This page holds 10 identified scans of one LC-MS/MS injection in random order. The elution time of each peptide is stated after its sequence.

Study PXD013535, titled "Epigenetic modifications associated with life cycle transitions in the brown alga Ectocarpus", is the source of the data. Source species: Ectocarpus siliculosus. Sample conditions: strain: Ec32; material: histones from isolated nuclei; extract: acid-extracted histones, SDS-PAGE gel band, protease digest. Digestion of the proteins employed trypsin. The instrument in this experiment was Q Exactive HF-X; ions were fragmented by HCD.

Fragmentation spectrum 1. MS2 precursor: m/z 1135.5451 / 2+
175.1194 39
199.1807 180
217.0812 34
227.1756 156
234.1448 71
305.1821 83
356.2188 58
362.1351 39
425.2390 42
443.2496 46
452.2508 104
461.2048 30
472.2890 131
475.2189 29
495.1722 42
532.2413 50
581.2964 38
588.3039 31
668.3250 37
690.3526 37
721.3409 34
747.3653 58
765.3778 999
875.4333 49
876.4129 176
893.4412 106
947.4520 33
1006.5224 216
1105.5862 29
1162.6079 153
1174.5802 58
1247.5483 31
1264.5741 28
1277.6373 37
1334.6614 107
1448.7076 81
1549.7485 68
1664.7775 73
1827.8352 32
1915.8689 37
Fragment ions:
199.1807  a2
217.0812  internal ES
227.1756  b2
234.1448  y2
305.1821  y3
356.2188  b3
425.2390  b4-H2O
443.2496  b4
452.2508  y4
461.2048  internal PSEF
495.1722  internal ESYD
532.2413  internal PSEFA
581.2964  y5
588.3039  b5-H2O
668.3250  y6
721.3409  b6
747.3653  y7-H2O
765.3778  y7
875.4333  y8-H2O
876.4129  y8-NH3
893.4412  y8
1006.5224  y9
1105.5862  y10
1162.6079  y11
1247.5483  b12-NH3
1264.5741  b12
1277.6373  y12
1334.6614  y13
1448.7076  y14
1549.7485  y15
1664.7775  y16
1827.8352  y17
ID: LIESYDTNGDGVLQPSEFASK
Assignment confidence: very high
tR = 69.0 min

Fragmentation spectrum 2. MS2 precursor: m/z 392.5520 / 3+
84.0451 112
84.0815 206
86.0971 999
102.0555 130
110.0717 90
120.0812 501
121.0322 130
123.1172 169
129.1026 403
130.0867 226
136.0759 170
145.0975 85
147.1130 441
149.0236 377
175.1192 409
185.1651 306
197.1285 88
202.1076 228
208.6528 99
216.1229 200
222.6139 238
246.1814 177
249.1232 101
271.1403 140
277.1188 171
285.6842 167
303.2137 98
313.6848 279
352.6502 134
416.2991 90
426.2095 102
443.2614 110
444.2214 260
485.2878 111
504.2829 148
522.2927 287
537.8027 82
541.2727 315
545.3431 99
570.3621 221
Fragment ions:
84.0451  imm E-H2O
84.0815  imm K-NH3
86.0971  imm L/I
102.0555  imm E
120.0812  imm F
129.1026  y1-H2O
130.0867  y1-NH3
145.0975  a2
147.1130  y1
197.1285  y3++
222.6139  b4++
246.1814  y2
249.1232  internal EF-CO
271.1403  b5++
277.1188  internal EF
426.2095  b4-H2O
444.2214  b4
504.2829  y4-H2O
522.2927  y4
537.8027  y9++
541.2727  b5
ID: TARDPIEFVK
Assignment confidence: very high
tR = 41.4 min

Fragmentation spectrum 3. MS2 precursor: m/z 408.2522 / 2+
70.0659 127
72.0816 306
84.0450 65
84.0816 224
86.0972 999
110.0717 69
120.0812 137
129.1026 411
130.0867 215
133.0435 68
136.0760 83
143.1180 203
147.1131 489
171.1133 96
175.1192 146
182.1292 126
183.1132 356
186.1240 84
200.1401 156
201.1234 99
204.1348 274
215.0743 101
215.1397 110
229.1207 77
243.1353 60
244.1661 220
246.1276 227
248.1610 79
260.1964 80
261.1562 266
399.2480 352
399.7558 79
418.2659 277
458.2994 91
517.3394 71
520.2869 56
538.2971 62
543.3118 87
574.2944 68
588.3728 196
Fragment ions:
72.0816  imm V
84.0450  imm Q-NH3
84.0816  imm K-NH3
86.0972  imm L/I
129.1026  y1-H2O
130.0867  y1-NH3
143.1180  internal VA-CO
147.1131  y1
171.1133  internal VA
200.1401  a2
201.1234  y4-NH3++
260.1964  y2
399.2480  parent-H2O++
418.2659  y4
517.3394  y5
538.2971  b6-H2O
588.3728  y6
ID: QVAVSALK
Assignment confidence: high
tR = 31.4 min

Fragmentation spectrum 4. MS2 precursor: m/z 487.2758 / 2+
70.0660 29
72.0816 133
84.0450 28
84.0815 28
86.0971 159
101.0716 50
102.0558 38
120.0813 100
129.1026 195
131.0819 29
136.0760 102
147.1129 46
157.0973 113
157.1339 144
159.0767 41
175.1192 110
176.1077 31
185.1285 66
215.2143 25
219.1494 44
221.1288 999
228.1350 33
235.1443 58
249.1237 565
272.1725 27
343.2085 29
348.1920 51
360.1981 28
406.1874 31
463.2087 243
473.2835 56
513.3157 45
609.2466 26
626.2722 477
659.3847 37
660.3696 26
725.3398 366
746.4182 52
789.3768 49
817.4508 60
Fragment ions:
72.0816  imm V
86.0971  imm L/I
129.1026  a2
157.0973  b2
175.1192  y1
228.1350  b3
360.1981  y3
473.2835  y4
659.3847  y6
746.4182  y7
817.4508  y8
ID: GVASSVLANR
Assignment confidence: very high
tR = 35.6 min

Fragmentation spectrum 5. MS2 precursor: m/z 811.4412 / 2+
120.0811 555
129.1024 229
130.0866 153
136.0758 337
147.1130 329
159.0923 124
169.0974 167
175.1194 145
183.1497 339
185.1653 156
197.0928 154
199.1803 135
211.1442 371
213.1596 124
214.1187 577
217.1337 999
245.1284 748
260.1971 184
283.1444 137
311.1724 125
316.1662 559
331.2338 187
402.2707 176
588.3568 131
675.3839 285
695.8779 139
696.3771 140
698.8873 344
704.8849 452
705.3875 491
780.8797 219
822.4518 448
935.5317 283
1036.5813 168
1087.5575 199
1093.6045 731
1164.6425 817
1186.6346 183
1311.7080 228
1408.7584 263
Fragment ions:
120.0811  imm F
129.1024  y1-H2O
130.0866  y1-NH3
147.1130  y1
159.0923  imm W
197.0928  b2-NH3
214.1187  b2
217.1337  internal PF-CO
245.1284  internal PF
260.1971  y2
311.1724  b3
316.1662  internal PFA
331.2338  y3
402.2707  y4
588.3568  y5
675.3839  y6
695.8779  y13-H2O++
696.3771  y13-NH3++
704.8849  y13++
705.3875  y13++ 13C
822.4518  y7
935.5317  y8
1036.5813  y9
1093.6045  y10
1164.6425  y11
1311.7080  y12
1408.7584  y13
ID: VNPFAGTLFSWAALK
Assignment confidence: very high
tR = 97.7 min

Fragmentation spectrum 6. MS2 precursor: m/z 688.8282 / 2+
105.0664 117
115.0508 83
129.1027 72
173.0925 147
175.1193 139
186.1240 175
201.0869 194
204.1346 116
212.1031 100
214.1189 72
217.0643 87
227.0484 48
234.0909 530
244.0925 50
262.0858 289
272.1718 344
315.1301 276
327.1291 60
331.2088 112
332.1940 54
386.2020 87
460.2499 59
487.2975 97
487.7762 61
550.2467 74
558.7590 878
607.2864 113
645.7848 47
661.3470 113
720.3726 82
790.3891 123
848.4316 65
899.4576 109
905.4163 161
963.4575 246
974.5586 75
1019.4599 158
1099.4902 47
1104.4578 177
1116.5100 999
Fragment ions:
129.1027  y1-H2O
173.0925  a2
186.1240  y2-H2O
201.0869  b2
204.1346  y2
315.1301  b3
332.1940  y3
460.2499  y4
607.2864  y5
720.3726  y6
848.4316  y7
899.4576  y8-CH4SO
963.4575  y8
ID: AENVDQLM(ox)QQGK
Assignment confidence: very high
tR = 30.1 min

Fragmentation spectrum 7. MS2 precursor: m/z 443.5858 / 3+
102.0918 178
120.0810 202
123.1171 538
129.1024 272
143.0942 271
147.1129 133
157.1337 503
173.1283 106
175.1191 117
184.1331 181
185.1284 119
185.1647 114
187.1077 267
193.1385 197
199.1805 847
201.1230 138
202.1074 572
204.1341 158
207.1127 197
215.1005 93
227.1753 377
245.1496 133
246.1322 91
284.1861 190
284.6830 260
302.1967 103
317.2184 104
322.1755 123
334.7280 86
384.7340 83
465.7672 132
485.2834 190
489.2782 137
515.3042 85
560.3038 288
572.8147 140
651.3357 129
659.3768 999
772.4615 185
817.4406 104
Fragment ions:
129.1024  y1-H2O
147.1129  y1
157.1337  a2
185.1284  b2
187.1077  y2-NH3
204.1341  y2
465.7672  y8++
515.3042  y9++
572.8147  y10++
817.4406  y7
ID: ALDVLDKQLEGK
Assignment confidence: very high
Probable second peptide in the scan: LLVGADGLK (2+, m/z 443.27): b2 227.1753, y3 317.2184, y6 560.3038, y7 659.3768, y8 772.4615
tR = 49.2 min

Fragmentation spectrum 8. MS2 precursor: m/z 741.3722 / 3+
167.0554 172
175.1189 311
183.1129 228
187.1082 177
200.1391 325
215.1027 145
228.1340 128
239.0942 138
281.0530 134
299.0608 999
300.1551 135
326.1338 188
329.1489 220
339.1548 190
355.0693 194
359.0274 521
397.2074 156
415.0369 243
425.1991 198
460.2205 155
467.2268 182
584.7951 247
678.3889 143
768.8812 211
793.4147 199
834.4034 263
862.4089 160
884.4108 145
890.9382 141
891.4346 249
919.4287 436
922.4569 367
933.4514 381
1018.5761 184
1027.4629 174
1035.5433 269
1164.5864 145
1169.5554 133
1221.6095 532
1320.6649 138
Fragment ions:
175.1189  y1
187.1082  internal VD-CO
200.1391  a2
215.1027  internal VD
228.1340  b2
300.1551  internal GEI
326.1338  b3-NH3
397.2074  y6++
425.1991  b4-NH3
678.3889  y5
768.8812  y13++
793.4147  y6
834.4034  y14++
884.4108  b8-H2O
890.9382  y15++
891.4346  y15++ 13C
922.4569  y7
1035.5433  y8
1164.5864  y9
1169.5554  b11-H2O
1221.6095  y10
1320.6649  y11
ID: QVDVIMSEVGEIEDEVFKR
Assignment confidence: very high
tR = 94.5 min

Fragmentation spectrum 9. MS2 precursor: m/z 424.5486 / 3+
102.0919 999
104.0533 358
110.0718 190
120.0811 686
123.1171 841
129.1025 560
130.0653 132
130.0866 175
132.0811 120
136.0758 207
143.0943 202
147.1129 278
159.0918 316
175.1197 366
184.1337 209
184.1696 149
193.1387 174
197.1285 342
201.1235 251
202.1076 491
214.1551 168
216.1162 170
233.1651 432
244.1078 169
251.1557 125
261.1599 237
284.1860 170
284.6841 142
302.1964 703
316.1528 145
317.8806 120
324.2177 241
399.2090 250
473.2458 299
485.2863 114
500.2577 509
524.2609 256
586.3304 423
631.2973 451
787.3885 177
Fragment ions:
104.0533  imm M
110.0718  imm H
159.0918  imm W
175.1197  y1
214.1551  a2
316.1528  y5++
399.2090  y3
500.2577  y4
524.2609  b5-H2O
631.2973  y5
787.3885  y7
ID: QLGWGVMTSHR
Assignment confidence: very high
tR = 45.9 min

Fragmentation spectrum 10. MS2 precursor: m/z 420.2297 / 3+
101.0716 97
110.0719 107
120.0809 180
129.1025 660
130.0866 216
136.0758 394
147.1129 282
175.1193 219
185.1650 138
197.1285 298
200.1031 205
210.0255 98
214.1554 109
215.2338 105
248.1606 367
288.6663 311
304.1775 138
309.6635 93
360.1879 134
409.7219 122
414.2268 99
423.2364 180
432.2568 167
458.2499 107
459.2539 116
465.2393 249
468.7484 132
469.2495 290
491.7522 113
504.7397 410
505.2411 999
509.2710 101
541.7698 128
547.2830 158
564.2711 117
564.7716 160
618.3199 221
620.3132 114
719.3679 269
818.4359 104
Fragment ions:
101.0716  a1
175.1193  y1
214.1554  a2
309.6635  y5++
360.1879  y6++
409.7219  y7++
414.2268  parent-H2O+++
423.2364  b4-H2O
432.2568  y3
465.2393  y8-NH3++
509.2710  y9++
547.2830  y4
618.3199  y5
719.3679  y6
818.4359  y7
ID: QLAQVTADKER
Assignment confidence: very high
tR = 23.7 min